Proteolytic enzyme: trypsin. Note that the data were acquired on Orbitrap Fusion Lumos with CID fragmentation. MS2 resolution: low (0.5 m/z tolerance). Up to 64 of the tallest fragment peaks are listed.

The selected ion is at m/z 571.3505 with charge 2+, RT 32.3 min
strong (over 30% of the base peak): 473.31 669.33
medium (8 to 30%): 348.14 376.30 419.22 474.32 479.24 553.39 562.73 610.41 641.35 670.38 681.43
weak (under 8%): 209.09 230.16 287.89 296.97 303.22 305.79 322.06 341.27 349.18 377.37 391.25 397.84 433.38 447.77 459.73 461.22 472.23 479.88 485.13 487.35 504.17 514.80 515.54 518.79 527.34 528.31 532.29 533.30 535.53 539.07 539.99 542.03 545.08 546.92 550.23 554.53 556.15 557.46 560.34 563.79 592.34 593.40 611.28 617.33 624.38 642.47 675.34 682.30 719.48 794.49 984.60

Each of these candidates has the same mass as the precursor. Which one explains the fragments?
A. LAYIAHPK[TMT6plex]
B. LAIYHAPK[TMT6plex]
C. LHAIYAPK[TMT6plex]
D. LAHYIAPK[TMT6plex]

A, sequence LAYIAHPK[TMT6plex].

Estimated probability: 99%
Fragment assignments:
y2	473.31
b6	669.33
y3	610.41
y4	681.43
b3	348.14
y1	376.30
a6	641.35
y6(2+)	479.24
y2 M+1	474.32
b6 M+1	670.38
b5	532.29
y5(2+)	397.84
y3-H2O	592.34
y3 M+1	611.28
b4	461.22
y7(2+)	514.80
y4 M+1	682.30
b5 M+1	533.30
y1 M+1	377.37
y4(2+)	341.27
y5	794.49